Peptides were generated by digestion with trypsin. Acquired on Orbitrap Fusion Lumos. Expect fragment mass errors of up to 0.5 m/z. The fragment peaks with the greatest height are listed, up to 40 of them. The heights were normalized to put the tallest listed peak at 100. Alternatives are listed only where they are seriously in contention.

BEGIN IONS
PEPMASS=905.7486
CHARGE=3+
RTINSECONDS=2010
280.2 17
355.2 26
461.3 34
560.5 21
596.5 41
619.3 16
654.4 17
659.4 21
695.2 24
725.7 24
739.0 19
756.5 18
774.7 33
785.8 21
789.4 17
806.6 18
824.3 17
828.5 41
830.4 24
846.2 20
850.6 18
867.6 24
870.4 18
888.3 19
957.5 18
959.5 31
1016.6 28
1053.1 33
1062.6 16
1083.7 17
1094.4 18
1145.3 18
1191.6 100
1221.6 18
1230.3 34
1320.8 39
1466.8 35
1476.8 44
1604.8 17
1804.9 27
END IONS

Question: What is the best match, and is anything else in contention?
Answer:
* EQPAGEWLAEQGVEPHEFNTYGAR - 99%

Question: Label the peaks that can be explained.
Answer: 355.2 [b3]; 596.5 [y10^2+]; 739.0 [y13^2+]; 828.5 [y7]; 867.6 [y15^2+]; 957.5 [y8]; 959.5 [y17^2+]; 1094.4 [y9]; 1191.6 [y10]; 1221.6 [b11-H2O]; 1320.8 [y11]; 1476.8 [y13]; 1604.8 [y14]; 1804.9 [y16]